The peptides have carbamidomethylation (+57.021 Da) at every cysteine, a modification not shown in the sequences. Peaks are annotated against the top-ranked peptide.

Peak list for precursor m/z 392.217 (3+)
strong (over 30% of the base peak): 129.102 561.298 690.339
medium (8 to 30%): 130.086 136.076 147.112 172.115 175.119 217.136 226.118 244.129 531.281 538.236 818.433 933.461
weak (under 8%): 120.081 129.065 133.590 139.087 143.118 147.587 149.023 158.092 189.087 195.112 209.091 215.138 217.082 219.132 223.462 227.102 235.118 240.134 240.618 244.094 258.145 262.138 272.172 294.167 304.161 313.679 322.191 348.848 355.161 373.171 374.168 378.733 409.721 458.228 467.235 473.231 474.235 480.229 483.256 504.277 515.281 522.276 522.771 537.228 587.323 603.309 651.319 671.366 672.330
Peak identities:
y1-17: 158.092
y1: 175.119
int. GIS-18: 240.134
y4-17^2: 244.129
int. GIS: 258.145
y2: 304.161
int. DKE-18: 355.161
int. DKE: 373.171
y3-17: 374.168
y7^2: 409.721
y8-18^2: 458.228
y8^2: 467.235
y4: 504.277
y9-18^2: 522.276
y9-17^2: 522.771
y9^2: 531.281
y5: 561.298
b6: 671.366
y6-18: 672.330
y6: 690.339
y7: 818.433
y8: 933.461
Proposed peptides:
* IKDKEGISER (99%)
Molecular formula: C49H87N15O18
Calculated mass: 1173.6354 Da
Intensity explained: 43%
Backbone bonds with an ion: 8 of 9
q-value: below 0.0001
Source protein: Coiled-coil domain-containing protein 77 (Ccdc77, Q9CZH8)
Protein positions: 204-213
Species: Mus musculus

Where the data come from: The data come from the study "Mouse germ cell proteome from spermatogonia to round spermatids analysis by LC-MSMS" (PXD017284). Organism of origin: Mus musculus. Sample conditions: material: male germ cells; time: round spermatids; fraction: fraction 1. The enzyme used for digestion was trypsin. Instrument: Q Exactive HF, HCD.